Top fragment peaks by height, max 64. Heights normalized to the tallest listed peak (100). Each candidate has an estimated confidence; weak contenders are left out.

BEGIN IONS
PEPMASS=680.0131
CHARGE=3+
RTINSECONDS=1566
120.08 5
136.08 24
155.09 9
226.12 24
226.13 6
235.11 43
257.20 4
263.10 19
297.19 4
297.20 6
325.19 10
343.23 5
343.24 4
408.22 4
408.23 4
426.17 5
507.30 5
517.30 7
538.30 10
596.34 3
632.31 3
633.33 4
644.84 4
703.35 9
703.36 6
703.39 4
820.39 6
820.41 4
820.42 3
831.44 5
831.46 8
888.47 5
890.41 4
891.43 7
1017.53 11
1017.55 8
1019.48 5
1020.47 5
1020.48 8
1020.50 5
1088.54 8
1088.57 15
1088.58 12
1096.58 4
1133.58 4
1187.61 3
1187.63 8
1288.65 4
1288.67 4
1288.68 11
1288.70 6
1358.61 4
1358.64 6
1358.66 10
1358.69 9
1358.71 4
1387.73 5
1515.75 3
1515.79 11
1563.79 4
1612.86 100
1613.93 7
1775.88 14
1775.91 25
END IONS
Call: DFYPGAVTVAWKADSSPVK
Confidence: near certain, 99%
PTMs: none
Molecular formula: C95H140N22O28
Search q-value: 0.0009
Neutral mass: 2037.017 Da
Peak labels: y16 = 1612.86, a2 = 235.11, y17 = 1775.91, imm(Y) = 136.08, b2 = 263.10, y10 = 1088.57, y12 = 1288.68, y9 = 1017.53, y15 = 1515.79, y11 = 1187.63, y8 = 831.46, y5 = 517.30, y7 = 703.36, y17^2 = 888.47, imm(F) = 120.08, b3 = 426.17, y13 = 1387.73, y3 = 343.23, y12^2 = 644.84, y6 = 632.31

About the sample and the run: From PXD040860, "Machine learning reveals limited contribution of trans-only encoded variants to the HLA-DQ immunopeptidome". Sample: Homo sapiens. HLA-DQ affinity purification with SPVL3 antibody from cell pellets, acid elution, offline C18 RP-HPLC fractionation at pH 2 (2-min fractions), with iRT peptides added; nanoLC C18 gradient, TripleTOF 5600, positive mode IDA with CID. The sample: run type: fraction series; strain: IHW09084; material: HLA-homozygous B lymphoblastoid cells; medium: RPMI with 15% fetal bovine serum and sodium pyruvate; extract: HLA-DQ-bound peptides (SPVL3 antibody affinity eluate); fraction: RP-HPLC fraction 23. The peptides went into the measurement without being digested by a protease. Note that the instrument was TripleTOF 5600.